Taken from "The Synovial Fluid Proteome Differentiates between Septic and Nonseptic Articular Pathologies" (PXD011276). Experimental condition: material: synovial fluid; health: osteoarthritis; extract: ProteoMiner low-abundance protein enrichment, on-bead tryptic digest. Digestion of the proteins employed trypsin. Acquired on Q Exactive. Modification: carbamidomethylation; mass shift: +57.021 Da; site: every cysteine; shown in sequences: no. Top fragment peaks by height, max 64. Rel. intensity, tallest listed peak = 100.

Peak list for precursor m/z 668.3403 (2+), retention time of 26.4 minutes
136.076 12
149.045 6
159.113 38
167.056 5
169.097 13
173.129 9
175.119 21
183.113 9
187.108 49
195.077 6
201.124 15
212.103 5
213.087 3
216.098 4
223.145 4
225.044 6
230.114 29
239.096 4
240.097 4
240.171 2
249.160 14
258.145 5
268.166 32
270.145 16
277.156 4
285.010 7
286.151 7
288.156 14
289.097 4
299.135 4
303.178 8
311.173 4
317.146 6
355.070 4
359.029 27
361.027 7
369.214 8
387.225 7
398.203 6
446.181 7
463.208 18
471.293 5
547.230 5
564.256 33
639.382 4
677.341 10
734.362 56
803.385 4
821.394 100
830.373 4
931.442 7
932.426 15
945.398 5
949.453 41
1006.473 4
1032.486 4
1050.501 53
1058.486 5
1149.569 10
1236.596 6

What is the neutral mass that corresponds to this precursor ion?
It is 1334.666 Da, since (m/z − 1.00728) × 2 gives that value.

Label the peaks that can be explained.
| m/z | ion |
|---|---|
| 159.113 | a2 |
| 169.097 | b2-H2O |
| 173.129 | int. VT-CO |
| 175.119 | y1 |
| 183.113 | int. VT-H2O |
| 187.108 | b2 |
| 201.124 | int. VT |
| 212.103 | int. TQ-H2O |
| 216.098 | int. QS |
| 230.114 | int. TQ |
| 258.145 | int. SGL |
| 268.166 | b3-H2O |
| 270.145 | int. SVT-H2O |
| 286.151 | y2-NH3 |
| 288.156 | int. SVT |
| 289.097 | int. CQ |
| 299.135 | int. TQS-H2O |
| 303.178 | y2 |
| 317.146 | int. TQS |
| 369.214 | b4-H2O |
| 387.225 | b4 |
| 446.181 | y3-NH3 |
| 463.208 | y3 |
| 547.230 | y4-NH3 |
| 564.256 | y4 |
| 677.341 | y5 |
| 734.362 | y6 |
| 803.385 | y7-H2O |
| 821.394 | y7 |
| 931.442 | y8-H2O |
| 932.426 | y8-NH3 |
| 949.453 | y8 |
| 1032.486 | y9-H2O |
| 1050.501 | y9 |
| 1149.569 | y10 |
| 1236.596 | y11 |

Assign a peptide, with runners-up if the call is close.
VSVTQSGLTCQR (prob. 0.99)